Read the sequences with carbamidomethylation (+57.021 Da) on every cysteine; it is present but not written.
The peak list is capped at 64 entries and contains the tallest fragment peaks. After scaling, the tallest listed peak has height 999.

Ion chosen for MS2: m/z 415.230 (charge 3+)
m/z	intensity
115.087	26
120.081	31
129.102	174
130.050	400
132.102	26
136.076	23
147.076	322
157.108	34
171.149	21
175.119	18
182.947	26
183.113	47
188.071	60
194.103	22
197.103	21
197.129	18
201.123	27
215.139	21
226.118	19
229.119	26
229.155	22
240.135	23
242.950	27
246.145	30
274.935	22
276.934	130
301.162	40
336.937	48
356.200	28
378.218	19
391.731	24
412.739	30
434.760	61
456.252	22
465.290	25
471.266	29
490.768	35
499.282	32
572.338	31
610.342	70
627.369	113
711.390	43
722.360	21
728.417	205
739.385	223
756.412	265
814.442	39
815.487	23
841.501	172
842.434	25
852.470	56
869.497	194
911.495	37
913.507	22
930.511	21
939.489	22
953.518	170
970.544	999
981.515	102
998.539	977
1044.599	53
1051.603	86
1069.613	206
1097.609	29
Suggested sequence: RGSLGRELEVQ (99%)
Modifications: none; Chemical formula: C51H90N18O18; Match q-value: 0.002; Protein match: U3 small nucleolar RNA-associated protein 15 homolog (CELE_Y23H5B.5, Q9N477); Position in protein: 485-495; Termini: one end was not made by the enzyme; Stretches of unproven order: R1-S3, L4-G5
Assignments:
147.08	y1
246.15	y2
301.16	b3
471.27	b5
627.37	b6
756.41	b7
869.50	b8
998.54	b9
1097.61	b10
130.05	y1-NH3
229.12	y2-NH3
197.10	b2-NH3
610.34	b6-NH3
739.39	b7-NH3
852.47	b8-NH3
981.52	b9-NH3
490.77	b9-H2O 2+
728.42	a7
841.50	a8
970.54	a9
1069.61	a10
183.11	SL-H2O internal
201.12	SL internal

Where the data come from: The biological material was derived from Caenorhabditis elegans. Experimental condition: strain: syp-4::ha(ie29); gfp::cosa-1(meIs8); genotype: HA-tagged SYP-4, GFP-tagged COSA-1; material: meiotic nuclei from germline; time: young adult (48 hours after L1); medium: peptone-enriched nematode growth medium with E. coli OP50; treatment: bait: anti-HA antibody (SYP-4::HA); extract: anti-HA immunoprecipitation, in-gel digestion. Digest: chymotrypsin.